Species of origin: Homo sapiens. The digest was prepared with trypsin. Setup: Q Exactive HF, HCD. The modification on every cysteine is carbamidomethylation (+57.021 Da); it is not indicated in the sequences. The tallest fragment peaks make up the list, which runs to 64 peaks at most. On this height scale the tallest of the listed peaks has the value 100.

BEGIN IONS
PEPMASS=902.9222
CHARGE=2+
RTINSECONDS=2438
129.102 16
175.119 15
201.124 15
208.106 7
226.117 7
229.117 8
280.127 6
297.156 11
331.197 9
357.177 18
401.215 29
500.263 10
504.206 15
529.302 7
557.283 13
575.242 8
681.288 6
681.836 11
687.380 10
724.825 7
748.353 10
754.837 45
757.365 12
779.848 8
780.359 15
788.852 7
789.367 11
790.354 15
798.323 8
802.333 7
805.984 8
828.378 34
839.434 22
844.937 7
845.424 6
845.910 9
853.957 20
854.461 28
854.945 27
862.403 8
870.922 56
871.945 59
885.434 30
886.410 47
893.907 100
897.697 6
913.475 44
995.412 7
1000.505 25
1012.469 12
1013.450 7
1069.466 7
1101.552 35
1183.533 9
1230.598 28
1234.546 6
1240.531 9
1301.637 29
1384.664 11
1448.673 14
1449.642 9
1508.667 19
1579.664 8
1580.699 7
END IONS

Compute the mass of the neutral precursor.
With 1.00728 as the proton mass, (m/z − 1.00728) × 2 = 1803.830 Da.

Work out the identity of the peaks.
175.119 -> y1 | 201.124 -> a2 | 229.117 -> b2 | 357.177 -> b3 | 401.215 -> y3 | 504.206 -> b4 | 529.302 -> y4 | 575.242 -> b5 | 687.380 -> y6 | 780.359 -> y14-NH3 2+ | 828.378 -> b8-CH4SO | 870.922 -> p-CH4SO 2+ | 893.907 -> p-H2O 2+ | 913.475 -> y8 | 1000.505 -> y9 | 1101.552 -> y10 | 1230.598 -> y11 | 1301.637 -> y12 | 1384.664 -> y13-CH4SO | 1448.673 -> y13

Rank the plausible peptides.
DIQM(ox)AETSPEGTKPER (99%)